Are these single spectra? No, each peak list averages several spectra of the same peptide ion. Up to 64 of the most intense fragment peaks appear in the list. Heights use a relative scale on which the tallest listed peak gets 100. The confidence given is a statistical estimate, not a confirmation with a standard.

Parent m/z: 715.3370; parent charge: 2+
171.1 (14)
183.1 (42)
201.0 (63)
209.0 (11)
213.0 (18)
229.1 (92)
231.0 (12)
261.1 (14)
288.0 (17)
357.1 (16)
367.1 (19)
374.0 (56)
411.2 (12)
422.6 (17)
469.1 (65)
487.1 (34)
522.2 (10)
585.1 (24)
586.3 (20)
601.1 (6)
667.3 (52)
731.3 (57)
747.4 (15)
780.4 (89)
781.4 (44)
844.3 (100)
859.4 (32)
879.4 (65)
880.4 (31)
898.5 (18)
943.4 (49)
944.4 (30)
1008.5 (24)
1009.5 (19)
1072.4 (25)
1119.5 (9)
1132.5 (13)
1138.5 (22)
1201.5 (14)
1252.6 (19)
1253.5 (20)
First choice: LDEEVLM(ox)DFFR (very high)
Elemental formula: C64H96N14O21S
Explained intensity: 44%
Cleavages seen: 6 of 10
Order taken from the database: L1-D2, M7-D8, F9-R11
Peak assignments: 201.0 -> a2, 229.1 -> b2, 357.1 -> y5-H2O^2, 422.6 -> y6^2, 469.1 -> y3, 487.1 -> b4, 601.1 -> y9^2, 731.3 -> y5, 844.3 -> y6, 943.4 -> y7, 944.4 -> y7+i, 1072.4 -> y8, 1201.5 -> y9

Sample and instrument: Sampled organism(s): Zea mays. Fragmentation was carried out by HCD. Fragment m/z values are accurate only to about 0.5.